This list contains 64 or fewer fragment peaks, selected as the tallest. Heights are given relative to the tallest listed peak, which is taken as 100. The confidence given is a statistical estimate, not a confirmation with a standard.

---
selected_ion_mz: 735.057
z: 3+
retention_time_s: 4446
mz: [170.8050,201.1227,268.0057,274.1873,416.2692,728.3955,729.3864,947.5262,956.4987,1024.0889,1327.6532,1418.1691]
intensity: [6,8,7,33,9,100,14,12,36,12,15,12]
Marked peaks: 274.1873 -> y2, 728.3955 -> y6, 956.4987 -> y8, 201.1227 -> b2, 729.3864 -> precursor-NH3 3+
Proposed peptide: LSSGDDFVLLSLEVPLEDVR
Reliability: about even, 60%
Alternatives: something else - about even, 40%
Measured neutral mass: 2202.149 Da

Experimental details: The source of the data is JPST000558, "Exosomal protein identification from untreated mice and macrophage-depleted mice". The sample originates from Mus musculus. The study asks which proteins on plasma-derived exosomes may relate to exosome clearance, which is delayed in mice lacking macrophages. Exosomes from the plasma of macrophage-depleted mice and of untreated control mice were compared by proteomics, with three samples per group. Sample details: material: plasma-derived exosomes; treatment: macrophage depletion. Protease for the digest: trypsin. Measured on Q Exactive.